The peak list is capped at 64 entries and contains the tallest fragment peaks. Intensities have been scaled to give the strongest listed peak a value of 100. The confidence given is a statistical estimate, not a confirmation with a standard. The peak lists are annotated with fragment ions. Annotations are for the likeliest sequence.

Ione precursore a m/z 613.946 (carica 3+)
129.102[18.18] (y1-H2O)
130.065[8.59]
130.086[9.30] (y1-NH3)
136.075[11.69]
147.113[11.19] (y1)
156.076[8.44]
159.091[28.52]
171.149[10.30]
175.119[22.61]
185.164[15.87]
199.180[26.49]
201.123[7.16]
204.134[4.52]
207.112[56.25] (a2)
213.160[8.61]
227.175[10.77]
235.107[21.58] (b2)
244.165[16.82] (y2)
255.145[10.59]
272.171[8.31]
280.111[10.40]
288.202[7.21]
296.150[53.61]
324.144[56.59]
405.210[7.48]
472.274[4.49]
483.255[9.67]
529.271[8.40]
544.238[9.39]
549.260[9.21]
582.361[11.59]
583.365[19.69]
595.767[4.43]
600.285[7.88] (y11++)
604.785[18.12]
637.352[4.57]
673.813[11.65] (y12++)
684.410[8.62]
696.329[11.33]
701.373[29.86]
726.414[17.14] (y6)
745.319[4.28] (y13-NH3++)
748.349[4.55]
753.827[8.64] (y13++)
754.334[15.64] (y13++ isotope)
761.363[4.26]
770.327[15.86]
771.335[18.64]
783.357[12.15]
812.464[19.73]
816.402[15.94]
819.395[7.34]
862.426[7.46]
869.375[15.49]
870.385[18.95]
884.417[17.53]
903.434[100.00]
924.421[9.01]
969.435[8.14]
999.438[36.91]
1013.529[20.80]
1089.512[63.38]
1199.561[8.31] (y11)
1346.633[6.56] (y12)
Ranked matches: {"SFVC(cam)FGDDGEPQKEPK": "very likely"}
Elemental formula: C80H118N20O28S | Theoretical neutral mass: 1838.8145 Da | Matched intensity: 20% | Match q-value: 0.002 | Source protein: Calmodulin-regulated spectrin-associated protein 2 (Camsap2, Q8C1B1) | Residues: 1002-1017 | Taxon: Mus musculus | Precursor neutral mass: 1838.816 Da | Order not shown by the fragments: S1-F2, G6-E10, P11-E14
Likely co-fragmented peptide: HWSDMLANPR, charge 2, m/z 613.79; its peaks: y1 175.119, y2 272.171, b2 324.144, y6 701.373, b6 770.327, y7 816.402, y8 903.434, y9 1089.512

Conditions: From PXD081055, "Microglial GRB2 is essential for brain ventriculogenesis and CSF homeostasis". The sample analysed here came from Mus musculus. Sample details: material: whole brain; genotype: microglia-specific Grb2 knockout (Cx3cr1-Cre Grb2 fl/fl); health: hydrocephalus. Proteolysis was carried out with trypsin. Instrument: Q Exactive Plus (fragmentation by HCD).